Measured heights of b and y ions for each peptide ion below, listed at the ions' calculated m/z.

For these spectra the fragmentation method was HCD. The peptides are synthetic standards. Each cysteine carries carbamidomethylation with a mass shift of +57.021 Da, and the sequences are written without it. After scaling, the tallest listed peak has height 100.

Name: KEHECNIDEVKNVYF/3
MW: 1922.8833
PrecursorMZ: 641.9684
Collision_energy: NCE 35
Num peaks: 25
166.086 100 y1
198.106 1 b3(2+)
258.145 5 b2
262.627 1 b4(2+)
329.150 32 y2
342.642 9 b5(2+)
395.204 15 b3
399.664 28 b6(2+)
456.206 14 b7(2+)
513.719 21 b8(2+)
524.246 12 b4
578.240 17 b9(2+)
627.775 7 b10(2+)
670.356 9 y5
684.277 8 b5
691.822 4 b11(2+)
748.844 21 b12(2+)
769.424 3 y6
798.320 23 b6
879.909 2 b14(2+)
911.404 6 b7
1013.494 3 y8
1026.431 6 b8
1155.474 8 b9
1254.542 8 b10

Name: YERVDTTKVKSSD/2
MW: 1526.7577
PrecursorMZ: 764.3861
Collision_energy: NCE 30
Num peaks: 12
436.204 67 y4
449.214 10 b3
535.272 31 y5
546.788 40 b9(2+)
610.835 100 b10(2+)
654.351 50 b11(2+)
663.310 44 b5
697.867 43 b12(2+)
865.405 26 b7
993.500 41 b8
1092.568 61 b9
1220.663 12 b10

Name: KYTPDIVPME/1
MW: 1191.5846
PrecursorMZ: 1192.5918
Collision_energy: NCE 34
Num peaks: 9
279.101 7 y2
292.166 14 b2
376.154 59 y3
393.213 34 b3
475.222 9 y4
605.293 26 b5
718.377 36 b6
817.445 100 b7
1045.539 6 b9

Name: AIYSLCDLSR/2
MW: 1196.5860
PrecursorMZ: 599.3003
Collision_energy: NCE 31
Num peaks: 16
175.119 6 y1
185.128 27 b2
262.151 6 y2
325.650 1 y5(2+)
348.192 5 b3
375.235 15 y3
382.192 6 y6(2+)
425.708 1 y7(2+)
435.224 4 b4
490.262 14 y4
507.240 6 y8(2+)
650.293 55 y5
763.377 39 y6
850.409 85 y7
1013.472 100 y8
1126.556 1 y9

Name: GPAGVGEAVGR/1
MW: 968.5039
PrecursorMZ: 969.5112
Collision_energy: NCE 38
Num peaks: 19
155.081 31 b2
175.119 86 y1
226.119 54 b3
232.140 34 y2
283.140 71 b4
331.209 27 y3
382.208 43 b5
402.246 100 y4
439.230 14 b6
531.289 10 y5
568.273 15 b7
588.310 20 y6
639.310 24 b8
687.378 9 y7
738.378 9 b9
744.400 14 y8
795.400 2 b10
815.437 10 y9
912.490 8 y10

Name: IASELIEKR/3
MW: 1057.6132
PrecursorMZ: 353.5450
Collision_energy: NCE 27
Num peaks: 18
152.111 1 y2(2+)
175.119 19 y1
185.128 13 b2
216.632 1 y3(2+)
272.160 1 b3
273.174 5 y4(2+)
303.214 44 y2
329.716 38 y5(2+)
394.237 23 y6(2+)
401.203 15 b4
432.257 68 y3
437.753 99 y7(2+)
473.272 100 y8(2+)
514.287 2 b5
545.341 98 y4
658.425 83 y5
787.467 30 y6
874.499 9 y7

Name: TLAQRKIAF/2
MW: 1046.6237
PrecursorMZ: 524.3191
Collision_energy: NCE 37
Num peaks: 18
166.086 29 y1
215.139 30 b2
237.123 14 y2
286.176 3 b3
349.719 2 b6(2+)
406.261 14 b7(2+)
417.253 12 y7(2+)
441.780 8 b8(2+)
473.795 10 y8(2+)
478.302 2 y4
570.336 2 b5
634.404 8 y5
698.431 27 b6
762.462 17 y6
811.515 9 b7
833.499 100 y7
882.552 3 b8
946.583 7 y8

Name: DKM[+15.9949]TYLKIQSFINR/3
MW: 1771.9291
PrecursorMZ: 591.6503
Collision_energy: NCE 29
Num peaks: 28
175.119 7 y1
244.129 39 b2
289.162 7 y2
382.706 3 y6(2+)
391.165 6 b3
402.246 10 y3
439.248 8 y7(2+)
448.731 3 b7(2+)
492.212 3 b4
503.296 22 y8(2+)
505.273 13 b8(2+)
549.314 16 y4
559.838 19 y9(2+)
569.302 7 b9(2+)
612.818 2 b10(2+)
636.346 60 y5
641.369 20 y10(2+)
655.276 6 b5
686.352 3 b11(2+)
691.893 57 y11(2+)
764.405 52 y6
765.411 100 y12(2+)
768.360 14 b6
877.489 29 y7
896.455 8 b7
1005.584 8 y8
1009.539 2 b8
1118.668 3 y9

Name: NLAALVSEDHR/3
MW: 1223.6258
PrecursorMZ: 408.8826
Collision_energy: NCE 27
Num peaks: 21
156.593 3 y2(2+)
175.119 8 y1
214.106 3 y3(2+)
228.134 22 b2
278.627 2 y4(2+)
299.171 8 b3
312.178 52 y2
322.143 17 y5(2+)
370.208 4 b4
371.678 37 y6(2+)
427.205 12 y3
428.220 23 y7(2+)
463.738 17 y8(2+)
483.293 1 b5
499.257 21 y9(2+)
555.799 1 y10(2+)
556.247 13 y4
643.279 100 y5
742.348 49 y6
855.432 10 y7
926.469 3 y8

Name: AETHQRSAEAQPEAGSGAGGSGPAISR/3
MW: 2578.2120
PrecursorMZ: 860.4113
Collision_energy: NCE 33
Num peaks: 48
175.119 13 y1
201.087 13 b2
262.151 18 y2
272.166 1 y5(2+)
284.130 3 b5(2+)
302.135 3 b3
362.180 1 b6(2+)
375.235 5 y3
405.696 11 b7(2+)
439.194 9 b4
441.215 19 b8(2+)
446.272 2 y4
505.736 58 b9(2+)
541.255 51 b10(2+)
543.325 15 y5
567.252 9 b5
600.346 22 y6
605.284 67 b11(2+)
653.810 4 b12(2+)
685.837 23 y16(2+)
687.378 16 y7
718.332 15 b13(2+)
723.353 9 b6
744.400 25 y8
753.850 5 b14(2+)
782.361 6 b15(2+)
785.384 1 y18(2+)
801.421 84 y9
810.385 9 b7
825.877 1 b16(2+)
872.458 28 y10
881.422 15 b8
929.480 58 y11
1006.991 4 y22(2+)
1010.465 41 b9
1016.512 36 y12
1071.020 3 y23(2+)
1073.533 82 y13
1081.502 45 b10
1139.550 3 y24(2+)
1144.571 63 y14
1190.073 2 y25(2+)
1209.561 100 b11
1273.613 19 y15
1370.666 69 y16
1435.656 6 b13
1498.724 2 y17
1506.693 2 b14

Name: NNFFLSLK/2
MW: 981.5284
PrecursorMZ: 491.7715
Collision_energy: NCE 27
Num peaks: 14
147.113 20 y1
229.093 57 b2
260.197 14 y2
304.194 1 y5(2+)
347.229 53 y3
376.162 20 b3
377.729 5 y6(2+)
434.750 3 y7(2+)
460.313 60 y4
523.230 3 b4
607.381 99 y5
636.314 1 b5
754.450 100 y6
868.493 15 y7

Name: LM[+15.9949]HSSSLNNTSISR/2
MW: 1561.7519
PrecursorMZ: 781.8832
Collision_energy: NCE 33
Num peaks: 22
175.119 10 y1
261.127 12 b2
262.151 12 y2
375.235 3 y3
398.186 17 b3
462.267 9 y4
485.218 8 b4
563.315 7 y5
572.250 3 b5
651.823 100 y12(2+)
659.282 1 b6
677.358 8 y6
725.341 12 y13(2+)
772.366 1 b7
791.401 23 y7
904.485 13 y8
991.517 25 y9
1000.452 2 b9
1078.549 61 y10
1101.499 2 b10
1165.581 80 y11
1302.640 33 y12